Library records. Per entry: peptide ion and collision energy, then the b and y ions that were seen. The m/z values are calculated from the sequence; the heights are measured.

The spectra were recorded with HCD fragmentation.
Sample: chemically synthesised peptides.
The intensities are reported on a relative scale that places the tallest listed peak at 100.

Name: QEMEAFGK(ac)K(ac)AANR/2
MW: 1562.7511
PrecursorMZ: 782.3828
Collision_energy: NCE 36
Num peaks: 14
175.1190 22 y1
258.1085 29 b2
289.1619 8 y2
360.1990 19 y3
389.1489 8 b3
431.2361 33 y4
518.1915 6 b4
601.3416 36 y5
771.4471 9 y6
828.4686 100 y7
975.5370 69 y8
1046.5741 77 y9
1175.6167 45 y10
1306.6572 52 y11

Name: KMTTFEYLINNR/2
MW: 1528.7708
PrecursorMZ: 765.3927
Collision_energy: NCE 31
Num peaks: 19
175.1190 8 y1
260.1427 26 b2
289.1619 8 y2
361.1904 15 b3
403.2048 23 y3
462.2381 6 b4
516.2889 28 y4
609.3065 7 b5
629.3729 31 y5
738.3491 9 b6
792.4363 56 y6
901.4124 6 b7
921.4789 56 y7
1014.4965 7 b8
1068.5472 54 y8
1127.5806 4 b9
1169.5950 47 y9
1270.6426 100 y10
1401.6831 49 y11

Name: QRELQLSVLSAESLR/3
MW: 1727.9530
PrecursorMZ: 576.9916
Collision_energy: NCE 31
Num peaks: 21
175.1190 11 y1
288.2030 2 y2
328.1797 15 b5(2+)
375.2350 11 y3
384.7218 7 b6(2+)
428.2378 13 b7(2+)
477.7720 3 b8(2+)
504.2776 22 y4
527.2936 9 b4
534.3140 3 b9(2+)
575.3148 36 y5
577.8300 2 b10(2+)
655.3522 24 b5
662.3468 100 y6
768.4363 11 b6
775.4308 73 y7
855.4683 19 b7
874.4993 16 y8
954.5367 30 b8
961.5313 15 y9
1074.6154 4 y10

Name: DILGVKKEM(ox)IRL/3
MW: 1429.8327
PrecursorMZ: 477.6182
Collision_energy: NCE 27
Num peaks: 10
229.1183 22 b2
342.2024 2 b3
399.2238 1 b4
403.2336 1 y6(2+)
467.2811 8 y7(2+)
516.8154 4 y8(2+)
545.3260 68 y9(2+)
601.8681 100 y10(2+)
677.3651 2 y5
805.4600 3 y6

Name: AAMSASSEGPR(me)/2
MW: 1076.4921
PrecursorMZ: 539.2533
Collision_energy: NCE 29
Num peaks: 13
143.0815 12 b2
189.1346 4 y1
274.1220 8 b3
343.2088 19 y3
361.1540 9 b4
432.1911 3 b5
468.2162 16 y9(2+)
472.2514 10 y4
559.2834 18 y5
646.3155 70 y6
717.3526 58 y7
804.3846 100 y8
935.4251 25 y9